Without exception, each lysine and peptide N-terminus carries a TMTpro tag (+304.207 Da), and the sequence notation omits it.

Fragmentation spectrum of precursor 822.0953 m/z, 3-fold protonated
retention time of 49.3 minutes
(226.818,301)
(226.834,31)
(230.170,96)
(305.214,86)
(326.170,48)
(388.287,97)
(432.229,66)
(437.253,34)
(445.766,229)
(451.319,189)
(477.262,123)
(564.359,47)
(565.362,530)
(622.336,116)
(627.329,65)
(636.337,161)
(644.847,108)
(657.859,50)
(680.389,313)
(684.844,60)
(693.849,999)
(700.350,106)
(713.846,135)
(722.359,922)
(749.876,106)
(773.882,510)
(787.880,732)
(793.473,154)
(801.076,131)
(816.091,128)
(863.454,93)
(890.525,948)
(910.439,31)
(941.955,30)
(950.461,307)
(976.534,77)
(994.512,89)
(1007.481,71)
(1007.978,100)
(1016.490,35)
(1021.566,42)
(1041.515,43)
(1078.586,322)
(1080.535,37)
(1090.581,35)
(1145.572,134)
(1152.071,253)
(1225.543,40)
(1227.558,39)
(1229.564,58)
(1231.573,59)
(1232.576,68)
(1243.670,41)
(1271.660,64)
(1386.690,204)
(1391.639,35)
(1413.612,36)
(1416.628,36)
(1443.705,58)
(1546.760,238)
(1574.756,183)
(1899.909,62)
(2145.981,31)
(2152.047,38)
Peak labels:
305.214,cleaved tag
326.170,int(PLD)
432.229,b5++
437.253,y5-NH3++
445.766,y5++
451.319,y1
477.262,b2
565.362,y2
627.329,b9-H2O++
636.337,b9++
680.389,y3
684.844,b10-H2O++
693.849,b10++
713.846,b11-NH3++
722.359,b11++
787.880,b12++
793.473,y4
816.091,prec-H2O+++
863.454,b5
890.525,y5
941.955,b15-NH3++
950.461,b15++
976.534,b6
994.512,y15++
1007.481,b16++
1007.978,b16++ 13C
1021.566,y6
1078.586,y7
1243.670,a9
1271.660,b9
1386.690,b10
1443.705,b11
1546.760,a12
1574.756,b12
1899.909,b15
Leading candidate: GDRTEIGTHDGMPLDNK
Confidence in the match: 99%
Other contenders: -
Elemental formula: C91[13C]14H172N26[15N]4O35S
Calculated monoisotopic mass: 2463.2673 Da
Intensity explained: 74%
Bond coverage: 11 of 16
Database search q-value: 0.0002
From protein: NADH dehydrogenase I chain G (nuoG, Q6MIR8)
Organism: Bdellovibrio bacteriovorus
Neutral mass: 2463.264 Da

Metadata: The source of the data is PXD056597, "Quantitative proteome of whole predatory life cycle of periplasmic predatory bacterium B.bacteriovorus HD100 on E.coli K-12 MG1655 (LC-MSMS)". Sample origin: Bdellovibrio bacteriovorus HD100. The sample: strain: HD100 and K-12 MG1655; material: cell pellet; genotype: wild type; medium: Ca/HEPES buffer. Digestion protease: trypsin. Measured on Orbitrap Fusion Lumos.